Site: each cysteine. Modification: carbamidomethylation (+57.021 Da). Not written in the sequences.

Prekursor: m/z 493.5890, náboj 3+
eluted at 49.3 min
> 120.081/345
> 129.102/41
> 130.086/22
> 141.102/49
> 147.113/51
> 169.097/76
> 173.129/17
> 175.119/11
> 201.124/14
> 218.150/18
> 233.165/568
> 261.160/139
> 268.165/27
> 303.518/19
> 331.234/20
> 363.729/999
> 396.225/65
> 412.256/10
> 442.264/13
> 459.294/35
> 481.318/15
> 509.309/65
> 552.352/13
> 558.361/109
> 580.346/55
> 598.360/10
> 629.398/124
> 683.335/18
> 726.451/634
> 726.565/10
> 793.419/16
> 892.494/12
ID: LSEEQVDDLFKR
Confidence in the match: 0.90
Mods: none | Monoisotopic mass: 1477.7413 Da | Precursor error: +2.6 ppm | Backbone bonds with an ion: 5 of 11 | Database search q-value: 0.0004 | Observed mass: 1477.745 Da
Peak labels:
120.08: imm(F)
173.13: a2
175.12: y1
201.12: b2
683.34: y11^2
793.42: y6
892.49: y7

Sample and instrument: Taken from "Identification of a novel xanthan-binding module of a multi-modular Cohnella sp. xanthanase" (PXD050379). The sample is from Cohnella sp. Sample details: strain: 56 VKM B-36720; genome: JAZDQE000000000; material: culture supernatant (secretome); extract: in-gel tryptic digest. Enzymatic digestion was performed using trypsin. The instrument was Q Exactive HF, and the fragmentation method was HCD.